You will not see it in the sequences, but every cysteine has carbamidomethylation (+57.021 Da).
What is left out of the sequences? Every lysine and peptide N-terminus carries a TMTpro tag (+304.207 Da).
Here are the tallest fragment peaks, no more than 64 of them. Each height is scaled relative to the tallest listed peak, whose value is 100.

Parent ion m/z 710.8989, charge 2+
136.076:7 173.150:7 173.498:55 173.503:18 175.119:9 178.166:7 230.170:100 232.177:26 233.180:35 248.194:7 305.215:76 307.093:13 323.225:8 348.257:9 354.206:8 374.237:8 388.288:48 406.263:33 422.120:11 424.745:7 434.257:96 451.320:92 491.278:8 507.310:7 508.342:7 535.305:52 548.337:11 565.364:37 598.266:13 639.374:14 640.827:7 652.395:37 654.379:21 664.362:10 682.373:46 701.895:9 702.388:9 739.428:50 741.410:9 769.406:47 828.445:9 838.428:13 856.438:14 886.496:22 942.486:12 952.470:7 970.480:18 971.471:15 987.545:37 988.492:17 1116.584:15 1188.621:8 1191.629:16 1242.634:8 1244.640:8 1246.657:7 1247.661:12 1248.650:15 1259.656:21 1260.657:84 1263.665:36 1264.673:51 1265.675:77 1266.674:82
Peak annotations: 305.215 [whole tag], 406.263 [a1], 434.257 [b1], 451.320 [y1], 507.310 [a2], 535.305 [b2], 548.337 [y2-17], 565.364 [y2], 652.395 [y3], 654.379 [a3], 664.362 [b3-18], 682.373 [b3], 701.895 [precursor-18^2], 702.388 [precursor-17^2], 739.428 [y4], 741.410 [a4], 769.406 [b4], 828.445 [a5], 838.428 [b5-18], 856.438 [b5], 886.496 [y5], 942.486 [a6], 952.470 [b6-18], 970.480 [b6], 987.545 [y6]
Sequence: ETFSSNK
Reliability: 99%
Modifications: only the fixed ones | Formula: C50[13C]14H103N11[15N]4O20 | Theoretical neutral mass: 1419.7855 Da | Error: -1.6 ppm | Intensity explained: 46% | Bonds covered: 6 of 6 | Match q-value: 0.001

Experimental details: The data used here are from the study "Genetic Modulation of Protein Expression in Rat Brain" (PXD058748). Species sampled: Rattus norvegicus. Recorded for this sample: material: whole brain. Protein digestion was performed with trypsin. For these measurements the instrument was Orbitrap Fusion and fragmentation was done by HCD.